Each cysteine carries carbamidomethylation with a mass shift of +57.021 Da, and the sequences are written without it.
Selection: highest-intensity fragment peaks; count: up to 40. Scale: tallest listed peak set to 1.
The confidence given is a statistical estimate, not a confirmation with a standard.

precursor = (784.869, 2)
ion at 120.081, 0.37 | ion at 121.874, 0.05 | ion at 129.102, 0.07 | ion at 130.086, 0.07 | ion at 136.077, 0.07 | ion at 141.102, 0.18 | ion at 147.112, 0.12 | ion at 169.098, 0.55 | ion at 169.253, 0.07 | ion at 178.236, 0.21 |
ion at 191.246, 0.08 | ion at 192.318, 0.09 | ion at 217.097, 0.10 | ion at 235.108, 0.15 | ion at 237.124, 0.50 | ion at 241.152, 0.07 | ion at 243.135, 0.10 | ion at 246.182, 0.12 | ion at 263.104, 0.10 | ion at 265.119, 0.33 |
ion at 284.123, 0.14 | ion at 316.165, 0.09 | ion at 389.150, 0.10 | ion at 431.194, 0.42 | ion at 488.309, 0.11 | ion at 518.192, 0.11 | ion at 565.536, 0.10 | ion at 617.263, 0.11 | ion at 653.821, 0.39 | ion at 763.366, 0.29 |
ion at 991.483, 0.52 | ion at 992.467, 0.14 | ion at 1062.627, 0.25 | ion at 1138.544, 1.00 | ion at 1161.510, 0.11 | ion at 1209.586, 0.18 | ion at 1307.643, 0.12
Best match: FDPAFDICDLEVK
Assignment confidence: 99%
Theoretical neutral mass: 1567.7228 Da
Matched intensity: 68%
Backbone bonds with an ion: 8 of 12
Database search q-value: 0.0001
Labelled peaks: 120.08: immonium F; 129.10: y1-H2O; 130.09: y1-NH3; 141.10: internal PA-CO; 147.11: y1; 169.10: internal PA; 235.11: a2; 243.14: internal LE; 246.18: y2; 263.10: b2; 284.12: internal DPA; 316.17: internal PAF; 389.15: internal DIC; 431.19: b4; 488.31: y4; 518.19: internal CDLE; 653.82: y11++; 763.37: y6; 991.48: y8; 1138.54: y9; 1209.59: y10

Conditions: The study's record names Spodoptera frugiperda and Trichoplusia ni. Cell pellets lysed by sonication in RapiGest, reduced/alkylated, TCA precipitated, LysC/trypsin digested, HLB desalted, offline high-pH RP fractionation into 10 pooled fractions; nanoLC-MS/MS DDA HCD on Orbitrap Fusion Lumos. Recorded for this sample: strain: High Five; material: cells; extract: tryptic peptides, high pH reversed-phase prefractionated; method: MaxQuant Andromeda peak list, HCD FTMS. Digestion enzyme: trypsin. Note that fragments of known charge are reported as if singly charged.